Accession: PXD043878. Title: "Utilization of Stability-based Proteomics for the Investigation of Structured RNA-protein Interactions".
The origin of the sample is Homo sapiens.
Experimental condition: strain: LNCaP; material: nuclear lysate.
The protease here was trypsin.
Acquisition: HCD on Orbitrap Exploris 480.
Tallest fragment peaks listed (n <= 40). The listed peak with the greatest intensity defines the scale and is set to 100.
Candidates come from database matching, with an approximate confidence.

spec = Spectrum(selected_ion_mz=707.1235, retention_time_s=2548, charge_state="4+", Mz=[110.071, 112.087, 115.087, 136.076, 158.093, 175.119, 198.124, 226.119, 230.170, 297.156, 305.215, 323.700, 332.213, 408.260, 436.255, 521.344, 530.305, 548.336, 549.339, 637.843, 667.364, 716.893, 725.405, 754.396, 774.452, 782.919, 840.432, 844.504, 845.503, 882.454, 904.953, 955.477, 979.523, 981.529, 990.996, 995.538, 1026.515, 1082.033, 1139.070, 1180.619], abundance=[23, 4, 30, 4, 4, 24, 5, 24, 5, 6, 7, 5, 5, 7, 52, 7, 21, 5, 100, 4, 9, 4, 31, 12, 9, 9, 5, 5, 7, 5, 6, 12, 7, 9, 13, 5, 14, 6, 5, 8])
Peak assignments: y1 +R = 175.119; y5 = 530.305; y6 +H = 667.364; y7 +S = 754.396; y8 +Q = 882.454; y9 +L = 995.538; y11 +GQ = 1180.619; y13++ +IR = 725.405; y14++ +D = 782.919; y15++ +D = 840.432; y16++ +E = 904.953; y17++ +T = 955.477; y18++ +A = 990.996; y19++ +A = 1026.515; y21++ +PQ = 1139.070; b1 +[TMTpro]-M = 436.255; b2 +L = 549.339; b4 +PQ = 774.452; y1-NH3 = 158.093; y13-NH3++ = 716.893; y20-NH3++ = 1082.033; a1 = 408.260; a2 = 521.344; internal PQ-CO = 198.124; internal PQ = 226.119; internal PQA = 297.156; imm(H) = 110.071; imm(R-NH3) = 112.087; cleaved tag = 305.215
Matches:
#1 [TMTpro]-MLPQAATEDDIRGQLQSHGVQAR, probability 0.99
Mods: a TMTpro tag on the N-terminus | Elemental formula: C112[13C]7H198N36[15N]2O39S | Theoretical neutral mass: 2824.4575 Da | Intensity explained: 84% | Backbone bonds with an ion: 16 of 22 | Observed mass: 2824.465 Da | Residues the ladder does not order: P3-Q4, I11-R12, G13-Q14, G19-A22